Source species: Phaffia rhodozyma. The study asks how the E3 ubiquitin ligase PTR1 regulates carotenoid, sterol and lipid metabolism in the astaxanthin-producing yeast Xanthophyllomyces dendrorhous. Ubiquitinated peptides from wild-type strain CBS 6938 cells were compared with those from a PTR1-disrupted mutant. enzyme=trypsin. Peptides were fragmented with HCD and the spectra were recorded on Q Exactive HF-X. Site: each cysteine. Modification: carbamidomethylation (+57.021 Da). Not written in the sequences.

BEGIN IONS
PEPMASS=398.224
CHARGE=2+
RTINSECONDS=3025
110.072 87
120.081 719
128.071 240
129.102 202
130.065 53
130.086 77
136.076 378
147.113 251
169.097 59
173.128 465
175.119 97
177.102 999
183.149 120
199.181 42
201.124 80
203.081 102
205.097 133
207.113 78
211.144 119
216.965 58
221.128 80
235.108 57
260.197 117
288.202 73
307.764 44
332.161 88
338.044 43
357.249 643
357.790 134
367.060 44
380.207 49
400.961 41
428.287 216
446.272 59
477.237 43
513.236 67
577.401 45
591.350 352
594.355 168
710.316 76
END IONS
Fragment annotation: 120.08 immonium F, 129.10 y1-H2O+, 130.09 y1-NH3+, 136.08 immonium Y, 147.11 y1+, 169.10 internal-AP, 177.10 a2+, 183.15 internal-PL-CO, 205.10 b2+, 207.11 internal-YA-CO, 211.14 internal-PL, 235.11 internal-YA, 260.20 y2+, 332.16 internal-YAP, 357.25 y3+, 428.29 y4+, 591.35 y5+
Putative IDs:
1) GFYAPLK, 99%
Mods: none; Molecular formula: C40H58N8O9; Theoretical neutral mass: 794.4327 Da; Intensity explained: 68%; Cleavages seen: 5 of 6; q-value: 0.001; Protein: Cytokinin riboside 5'-monophosphate phosphoribohydrolase LOG (A0A0F7SWB9); Position in protein: 159-165; Organism: Phaffia rhodozyma; Order not shown by the fragments: G1-F2